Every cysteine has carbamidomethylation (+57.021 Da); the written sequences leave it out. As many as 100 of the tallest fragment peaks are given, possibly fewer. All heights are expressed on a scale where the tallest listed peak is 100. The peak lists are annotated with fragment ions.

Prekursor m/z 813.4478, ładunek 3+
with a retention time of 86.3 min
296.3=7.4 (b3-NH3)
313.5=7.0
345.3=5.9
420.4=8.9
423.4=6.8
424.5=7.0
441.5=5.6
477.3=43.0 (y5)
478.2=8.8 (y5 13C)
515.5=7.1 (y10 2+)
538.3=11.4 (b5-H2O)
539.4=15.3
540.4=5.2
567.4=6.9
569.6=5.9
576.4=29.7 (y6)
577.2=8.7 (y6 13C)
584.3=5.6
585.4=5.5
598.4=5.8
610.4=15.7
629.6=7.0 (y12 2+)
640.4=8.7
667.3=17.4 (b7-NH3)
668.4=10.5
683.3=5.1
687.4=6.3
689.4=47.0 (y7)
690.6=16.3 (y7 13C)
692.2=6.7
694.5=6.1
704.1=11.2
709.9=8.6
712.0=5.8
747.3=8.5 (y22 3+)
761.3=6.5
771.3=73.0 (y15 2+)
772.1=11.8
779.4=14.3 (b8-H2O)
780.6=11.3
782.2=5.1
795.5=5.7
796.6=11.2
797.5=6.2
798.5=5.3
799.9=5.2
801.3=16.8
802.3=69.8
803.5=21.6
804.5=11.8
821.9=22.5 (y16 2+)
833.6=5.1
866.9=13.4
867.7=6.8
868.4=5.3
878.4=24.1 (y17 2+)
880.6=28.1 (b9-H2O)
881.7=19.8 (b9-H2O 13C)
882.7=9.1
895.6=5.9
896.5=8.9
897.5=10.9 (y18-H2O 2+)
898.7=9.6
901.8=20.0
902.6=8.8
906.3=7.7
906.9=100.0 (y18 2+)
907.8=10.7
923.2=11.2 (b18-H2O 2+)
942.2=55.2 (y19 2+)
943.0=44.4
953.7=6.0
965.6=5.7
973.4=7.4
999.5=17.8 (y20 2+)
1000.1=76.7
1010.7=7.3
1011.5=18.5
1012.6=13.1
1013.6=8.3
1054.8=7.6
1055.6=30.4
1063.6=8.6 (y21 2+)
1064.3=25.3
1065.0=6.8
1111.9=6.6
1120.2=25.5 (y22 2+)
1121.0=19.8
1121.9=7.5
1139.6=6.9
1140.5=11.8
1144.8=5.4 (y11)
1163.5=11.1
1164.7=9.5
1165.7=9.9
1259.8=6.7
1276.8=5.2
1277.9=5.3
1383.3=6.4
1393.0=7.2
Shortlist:
1. QALQDAGLTPADIDKVILVGGSTR (0.99)
Mods: none
Calculated mass: 2437.3177 Da
Explained intensity: 43%
Cleavages seen: 14 of 23
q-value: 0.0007
Protein: Chaperone protein DnaK (dnaK, A0A7W0BYK5)
Protein positions: 292-315

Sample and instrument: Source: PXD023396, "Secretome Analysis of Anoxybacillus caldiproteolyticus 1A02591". Sample from Thermaerobacillus caldiproteolyticus. Experimental condition: strain: 1A02591; material: culture supernatant (secretome); medium: casein medium (0.3% casein, 0.2% yeast extract, artificial seawater, pH 7.5); time: 12 h growth at 55°C; extract: TCA/acetone precipitated proteins, trypsin digest; genome: JAEILW000000000. The protease used was trypsin. Instrument: LTQ Orbitrap Elite (fragmentation by CID). Fragments were measured at unit resolution, so match them within 0.5 m/z.